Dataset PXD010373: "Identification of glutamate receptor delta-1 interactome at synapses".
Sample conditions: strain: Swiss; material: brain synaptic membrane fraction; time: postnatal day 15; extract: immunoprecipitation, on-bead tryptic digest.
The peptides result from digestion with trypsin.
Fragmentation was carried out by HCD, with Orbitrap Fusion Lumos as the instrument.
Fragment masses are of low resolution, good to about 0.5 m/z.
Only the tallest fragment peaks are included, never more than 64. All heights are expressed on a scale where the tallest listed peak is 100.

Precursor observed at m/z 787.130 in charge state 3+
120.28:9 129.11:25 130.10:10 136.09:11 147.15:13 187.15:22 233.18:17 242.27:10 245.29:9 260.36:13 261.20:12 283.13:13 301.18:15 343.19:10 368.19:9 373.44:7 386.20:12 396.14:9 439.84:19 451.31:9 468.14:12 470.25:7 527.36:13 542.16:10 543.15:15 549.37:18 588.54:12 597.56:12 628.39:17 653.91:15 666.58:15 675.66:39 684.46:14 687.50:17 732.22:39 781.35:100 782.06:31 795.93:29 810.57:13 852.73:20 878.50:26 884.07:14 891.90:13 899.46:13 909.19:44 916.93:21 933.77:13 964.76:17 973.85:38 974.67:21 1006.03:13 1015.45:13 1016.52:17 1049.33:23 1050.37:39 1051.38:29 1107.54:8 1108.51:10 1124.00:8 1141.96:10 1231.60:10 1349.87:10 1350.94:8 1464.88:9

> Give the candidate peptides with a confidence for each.
EGNLELLKIPNFLHLTPVAIK - secure

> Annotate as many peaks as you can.
ion	m/z
y1	147.15
y2	260.36
y5	527.36
y6	628.39
y8	878.50
y8^2	439.84
y12	1349.87
y12^2	675.66
y13^2	732.22
y14^2	795.93
y15^2	852.73
y16^2	909.19
y17^2	973.85
y18^3	687.50
b2	187.15
b3	301.18
b5	543.15
b16^2	916.93
b18^2	1015.45
b19^2	1050.37
y1-H2O	129.11
y2-H2O	242.27
y12-H2O^2	666.58
y17-H2O^2	964.76
b3-H2O	283.13
b4-H2O	396.14
a4	386.20
b10 or b20^2	1107.54
parent-H2O^3	781.35
imm F	120.28
y12 M+1	1350.94

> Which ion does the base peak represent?
The signal at m/z 781.35 corresponds to parent-H2O^3, namely the whole peptide after loss of water.

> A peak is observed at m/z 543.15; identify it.
Identity of m/z 543.15: b5 - the first 5 residues (EGNLE), charge 1+.